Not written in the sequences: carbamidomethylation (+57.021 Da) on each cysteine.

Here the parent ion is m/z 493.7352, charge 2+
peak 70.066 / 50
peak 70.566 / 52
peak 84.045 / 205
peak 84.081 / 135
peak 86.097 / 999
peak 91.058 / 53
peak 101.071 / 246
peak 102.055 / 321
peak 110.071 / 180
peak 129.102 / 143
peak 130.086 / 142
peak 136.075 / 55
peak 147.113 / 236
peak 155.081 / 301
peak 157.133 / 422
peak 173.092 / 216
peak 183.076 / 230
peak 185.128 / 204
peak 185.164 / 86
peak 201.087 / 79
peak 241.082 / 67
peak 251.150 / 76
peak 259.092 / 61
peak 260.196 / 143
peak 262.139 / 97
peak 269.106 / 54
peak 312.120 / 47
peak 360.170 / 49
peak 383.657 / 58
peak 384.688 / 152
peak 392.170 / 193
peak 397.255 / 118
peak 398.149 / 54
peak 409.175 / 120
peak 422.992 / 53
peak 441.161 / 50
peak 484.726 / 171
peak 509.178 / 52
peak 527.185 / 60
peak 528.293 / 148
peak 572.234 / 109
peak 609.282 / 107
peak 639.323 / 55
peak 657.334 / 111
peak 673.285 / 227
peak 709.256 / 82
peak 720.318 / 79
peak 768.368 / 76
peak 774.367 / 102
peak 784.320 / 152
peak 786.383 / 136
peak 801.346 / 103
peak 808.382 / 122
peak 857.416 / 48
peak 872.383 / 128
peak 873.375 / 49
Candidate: EAEEMHIK
Conf.: near certain, 99%
Molecular formula: C41H67N11O15S
Precursor error: +2.0 ppm
Share of listed intensity explained: 58%
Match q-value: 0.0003
Protein match: Amyloid protein-binding protein 2 (APPBP2, Q92624)
Protein positions: 447-454
Measured neutral mass: 985.456 Da
Residues whose order the peaks leave open: none
Annotated peaks:
86.097,Imm-L/I
102.055,a_1
147.113,y_1
183.076,b_2-H2O
173.092,a_2
84.045,Imm-E-H2O
110.071,Imm-H
484.726,precursor-H2O²⁺
384.688,y_6-H2O²⁺
528.293,y_4
129.102,y_1-H2O
260.196,y_2
130.086,y_1-NH3
786.383,y_6
84.081,Imm-K-NH3
397.255,y_3
657.334,y_5
709.256,b_6-H2O
201.087,b_2
251.150,int(HI)
768.368,y_6-H2O
241.082,int(EE-H2O)
259.092,int(EE)
639.323,y_5-H2O
269.106,int(MH)
398.149,int(EMH)
441.161,b_4-H2O
857.416,y_7
312.120,b_3-H2O

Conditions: The sample is from Homo sapiens. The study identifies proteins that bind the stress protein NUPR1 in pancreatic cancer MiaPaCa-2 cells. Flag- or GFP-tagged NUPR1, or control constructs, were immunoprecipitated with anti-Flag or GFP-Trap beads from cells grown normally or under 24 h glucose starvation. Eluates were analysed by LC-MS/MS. Conditions of this sample: strain: MiaPaCa-2; material: cell lysate immunoprecipitate; treatment: control (complete DMEM); time: 24 h; extract: anti-GFP immunoprecipitation (GFP-Trap). Cleaved with trypsin. Acquired on Q Exactive Plus with HCD.